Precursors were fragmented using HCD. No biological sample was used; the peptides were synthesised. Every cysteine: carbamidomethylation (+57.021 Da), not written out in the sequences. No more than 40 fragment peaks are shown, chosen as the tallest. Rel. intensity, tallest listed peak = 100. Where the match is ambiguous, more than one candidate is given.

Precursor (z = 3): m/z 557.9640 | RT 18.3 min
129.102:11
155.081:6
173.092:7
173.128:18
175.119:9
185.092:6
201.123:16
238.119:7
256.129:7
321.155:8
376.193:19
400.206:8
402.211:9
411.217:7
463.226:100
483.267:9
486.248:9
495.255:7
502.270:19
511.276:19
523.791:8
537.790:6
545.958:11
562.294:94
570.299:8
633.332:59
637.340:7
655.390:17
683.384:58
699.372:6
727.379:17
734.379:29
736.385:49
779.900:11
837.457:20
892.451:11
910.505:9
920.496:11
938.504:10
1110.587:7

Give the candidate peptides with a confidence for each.
LSPRTGAPGTTAVSSNR
Match confidence: 99%

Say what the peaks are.
155.08 internal PG
173.09 internal TA
173.13 a2
175.12 y1
185.09 internal SP
201.12 b2
238.12 internal PGT-H2O
256.13 internal PGT
376.19 y3
463.23 y4
483.27 internal PRTGA
486.25 y10-H2O²⁺
495.26 y10²⁺
511.28 b11-H2O²⁺
562.29 y5
633.33 y6
655.39 a7
683.38 b7
727.38 y15-H2O²⁺
734.38 y7
736.39 y15²⁺
779.90 y16²⁺
837.46 b9
892.45 y9
910.51 a10
920.50 b10-H2O
938.50 b10
1110.59 b12

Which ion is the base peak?
You are looking at y4 at m/z 463.226, which corresponds to the last 4 residues (SSNR), charge 1+.

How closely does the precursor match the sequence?
Taking 557.9639 as the calculated m/z, the error equals +0.1 ppm.